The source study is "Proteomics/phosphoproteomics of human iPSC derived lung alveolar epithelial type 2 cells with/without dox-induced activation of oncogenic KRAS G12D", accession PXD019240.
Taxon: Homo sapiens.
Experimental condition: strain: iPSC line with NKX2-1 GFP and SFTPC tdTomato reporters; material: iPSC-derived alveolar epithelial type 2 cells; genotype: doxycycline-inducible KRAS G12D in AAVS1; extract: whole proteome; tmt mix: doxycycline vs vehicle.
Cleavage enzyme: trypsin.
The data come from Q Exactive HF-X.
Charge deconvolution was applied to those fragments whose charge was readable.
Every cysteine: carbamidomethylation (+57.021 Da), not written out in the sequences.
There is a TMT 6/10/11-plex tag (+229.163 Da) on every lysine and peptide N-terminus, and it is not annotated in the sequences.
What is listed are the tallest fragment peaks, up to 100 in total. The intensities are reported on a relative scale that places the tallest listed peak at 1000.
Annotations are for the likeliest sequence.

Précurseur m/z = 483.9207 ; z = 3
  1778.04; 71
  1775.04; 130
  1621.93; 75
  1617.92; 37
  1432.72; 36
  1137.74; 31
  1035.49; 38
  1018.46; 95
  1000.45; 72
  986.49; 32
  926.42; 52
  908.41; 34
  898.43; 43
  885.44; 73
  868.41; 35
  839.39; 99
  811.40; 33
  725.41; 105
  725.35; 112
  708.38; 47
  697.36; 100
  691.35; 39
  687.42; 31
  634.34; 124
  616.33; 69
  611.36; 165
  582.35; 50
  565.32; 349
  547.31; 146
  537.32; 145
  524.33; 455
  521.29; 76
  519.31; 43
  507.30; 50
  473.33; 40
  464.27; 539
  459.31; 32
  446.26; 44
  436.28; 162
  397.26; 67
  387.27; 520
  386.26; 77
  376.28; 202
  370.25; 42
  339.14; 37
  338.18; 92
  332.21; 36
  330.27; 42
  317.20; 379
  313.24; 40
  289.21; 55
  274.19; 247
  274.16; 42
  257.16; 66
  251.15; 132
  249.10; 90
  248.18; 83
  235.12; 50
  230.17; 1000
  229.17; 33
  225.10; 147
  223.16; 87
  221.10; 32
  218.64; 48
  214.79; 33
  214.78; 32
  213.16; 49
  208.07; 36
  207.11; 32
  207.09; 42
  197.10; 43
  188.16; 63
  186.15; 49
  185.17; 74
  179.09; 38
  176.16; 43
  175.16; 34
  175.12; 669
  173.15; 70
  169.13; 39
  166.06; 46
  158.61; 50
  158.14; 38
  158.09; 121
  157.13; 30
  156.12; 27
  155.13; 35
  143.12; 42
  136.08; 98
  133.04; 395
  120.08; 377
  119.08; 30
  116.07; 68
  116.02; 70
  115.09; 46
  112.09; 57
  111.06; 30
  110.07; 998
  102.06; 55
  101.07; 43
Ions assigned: y1 +R 175.12, y2 +V 274.19, y3 +L 387.27, y4 +H 524.33, y5 +S 611.36, y6 +N 725.41, y7 +C 885.44, y8 +T 986.49, b1 +S 317.20, b2 +F 464.27, b3 +T 565.32, b4 +C 725.35, b5 +N 839.39, b6 +S 926.42, y1-NH3 158.09, y2-NH3 257.16, y3-NH3 370.25, y4-NH3 507.30, y6-NH3 708.38, y7-NH3 868.41, b2-H2O 446.26, b3-H2O 547.31, b6-H2O 908.41, a1 289.21, a2 436.28, a3 537.32, a4 697.36, a5 811.40, a6 898.43, int(LV-CO) 185.17, int(SH-CO) 197.10, int(SH-H2O) 207.09, int(LV) 213.16, int(HL-CO) 223.16, int(SH) 225.10, int(HL) 251.15, int(SHL) 338.18, int(NSH) 339.14, Imm-H 110.07, Imm-R-NH3 112.09, Imm-F 120.08, Imm-C(cam) 133.04, tag ion 230.17
Rank 1: SFTCNSHLVR (prob. 99%)
Elemental formula: C59[13C]4H101N18[15N]O18S
Calculated mass: 1448.7397 Da
Precursor mass error: +0.4 ppm
Backbone bonds with an ion: 9 of 9
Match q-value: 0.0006
Source protein: Zinc finger protein 202 (ZNF202, O95125)
Protein's organism: Homo sapiens
Stretches of unproven order: none